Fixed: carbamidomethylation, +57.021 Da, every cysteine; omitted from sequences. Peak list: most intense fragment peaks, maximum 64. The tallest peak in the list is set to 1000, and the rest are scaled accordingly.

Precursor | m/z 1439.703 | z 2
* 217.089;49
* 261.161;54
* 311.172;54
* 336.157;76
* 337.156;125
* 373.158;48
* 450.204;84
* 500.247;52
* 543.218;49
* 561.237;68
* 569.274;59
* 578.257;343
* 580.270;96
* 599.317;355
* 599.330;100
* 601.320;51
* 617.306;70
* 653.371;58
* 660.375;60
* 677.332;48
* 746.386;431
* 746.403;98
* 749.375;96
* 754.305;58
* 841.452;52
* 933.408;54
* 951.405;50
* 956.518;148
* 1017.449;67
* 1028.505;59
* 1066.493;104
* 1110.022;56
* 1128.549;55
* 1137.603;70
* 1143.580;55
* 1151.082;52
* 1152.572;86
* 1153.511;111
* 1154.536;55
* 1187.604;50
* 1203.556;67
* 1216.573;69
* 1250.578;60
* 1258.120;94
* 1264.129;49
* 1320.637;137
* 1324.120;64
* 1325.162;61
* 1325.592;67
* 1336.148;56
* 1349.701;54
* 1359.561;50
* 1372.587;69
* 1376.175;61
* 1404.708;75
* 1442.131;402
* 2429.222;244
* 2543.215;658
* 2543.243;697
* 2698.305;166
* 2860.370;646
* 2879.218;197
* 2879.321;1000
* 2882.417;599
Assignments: 2543.243 b24, 746.386 b7, 599.317 b6, 578.257 y5, 2429.222 b23, 956.518 b9, 1320.637 b25^2, 1153.511 y11, 1066.493 y10, 450.204 y4, 336.157 y3, 561.237 y5-NH3, 500.247 b5, 1151.082 b22^2, 677.332 y6
Peptide candidates:
1) AGKNEVFPIPLDAMNQSNGAFVQNPGY (probable)
Elemental formula: C128H192N34O40S
Theoretical neutral mass: 2877.3756 Da
Backbone bonds with an ion: 11 of 26
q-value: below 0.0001
Organism: Chryseobacterium nematophagum
Measured neutral mass: 2877.391 Da

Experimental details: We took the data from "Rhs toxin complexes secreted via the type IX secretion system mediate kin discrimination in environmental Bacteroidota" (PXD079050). Sample: Chryseobacterium nematophagum. Sample details: material: culture supernatant (secreted proteins); time: overnight culture; extract: TCA precipitation. The protease here was trypsin. MS instrument: timsTOF HT.